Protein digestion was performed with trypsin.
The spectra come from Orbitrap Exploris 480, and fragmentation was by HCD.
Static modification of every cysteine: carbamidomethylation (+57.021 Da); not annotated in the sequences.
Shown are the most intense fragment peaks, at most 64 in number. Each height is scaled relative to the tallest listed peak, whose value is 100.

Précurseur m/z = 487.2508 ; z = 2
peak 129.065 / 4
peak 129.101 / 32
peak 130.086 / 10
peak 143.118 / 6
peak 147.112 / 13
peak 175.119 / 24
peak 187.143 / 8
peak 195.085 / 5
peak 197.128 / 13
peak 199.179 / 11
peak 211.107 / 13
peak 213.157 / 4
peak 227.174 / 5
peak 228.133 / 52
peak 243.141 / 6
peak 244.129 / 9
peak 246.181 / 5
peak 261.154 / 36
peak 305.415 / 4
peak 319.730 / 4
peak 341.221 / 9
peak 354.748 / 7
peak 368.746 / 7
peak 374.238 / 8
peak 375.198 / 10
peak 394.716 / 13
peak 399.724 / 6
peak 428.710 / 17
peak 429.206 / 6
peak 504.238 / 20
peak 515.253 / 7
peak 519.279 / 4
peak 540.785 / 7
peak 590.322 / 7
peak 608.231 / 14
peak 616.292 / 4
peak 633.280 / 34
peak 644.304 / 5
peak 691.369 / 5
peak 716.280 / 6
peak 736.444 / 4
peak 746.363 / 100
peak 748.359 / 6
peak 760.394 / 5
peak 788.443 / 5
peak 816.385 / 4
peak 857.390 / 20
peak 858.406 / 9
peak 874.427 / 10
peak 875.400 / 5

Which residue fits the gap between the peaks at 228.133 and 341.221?
The two peaks differ by 113.088; this matches leucine or isoleucine (L/I), residue mass 113.084.

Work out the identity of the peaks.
[(175.12, "y(1) +R"), (375.20, "y(3) +AE"), (504.24, "y(4) +E"), (633.28, "y(5) +E"), (746.36, "y(6) +L"), (874.43, "y(7) +Q"), (228.13, "b(2) +VQ"), (341.22, "b(3) +L"), (857.39, "y(7)-NH3"), (428.71, "y(7)-H2O 2+"), (429.21, "y(7)-NH3 2+"), (211.11, "b(2)-NH3")]

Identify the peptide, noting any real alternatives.
VQLEEAER - confident, 99%

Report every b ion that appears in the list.
b2 and b3.

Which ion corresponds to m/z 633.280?
Ion y(5) is the peak at m/z 633.280: the last 5 residues (EEAER), charge 1+.

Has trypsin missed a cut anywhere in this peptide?
No.